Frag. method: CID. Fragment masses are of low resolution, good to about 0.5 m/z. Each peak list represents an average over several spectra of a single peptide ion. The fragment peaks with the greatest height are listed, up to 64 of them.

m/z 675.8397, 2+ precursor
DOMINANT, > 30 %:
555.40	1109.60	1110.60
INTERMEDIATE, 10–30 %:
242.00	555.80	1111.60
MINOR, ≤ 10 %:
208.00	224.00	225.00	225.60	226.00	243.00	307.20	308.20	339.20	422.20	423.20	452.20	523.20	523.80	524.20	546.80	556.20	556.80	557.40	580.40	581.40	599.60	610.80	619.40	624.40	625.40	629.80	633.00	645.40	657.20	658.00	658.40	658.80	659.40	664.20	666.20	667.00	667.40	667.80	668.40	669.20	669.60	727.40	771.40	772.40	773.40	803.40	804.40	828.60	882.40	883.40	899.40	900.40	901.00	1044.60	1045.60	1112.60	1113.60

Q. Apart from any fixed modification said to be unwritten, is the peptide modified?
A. Yes. What should be reported: carbamidomethylation on C10.

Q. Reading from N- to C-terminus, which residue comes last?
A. Lysine (K).

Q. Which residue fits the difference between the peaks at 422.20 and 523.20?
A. The two peaks differ by 101.00; this matches threonine (T), residue mass 101.05.

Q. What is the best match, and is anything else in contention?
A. IQPIQFTTDC[Carbamidomethyl]K (very strong)

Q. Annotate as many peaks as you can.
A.
b2 242.00
y2 307.20
b3 339.20
y3 422.20
y4 523.20
y9++ 555.40
b5 580.40
y5 624.40
b6 727.40
y6 771.40
b7 828.60
y7-NH3 882.40
y7 899.40
y7 M+1 900.40
b9 1044.60
b9 M+1 1045.60
y9 1109.60
y9 M+1 1110.60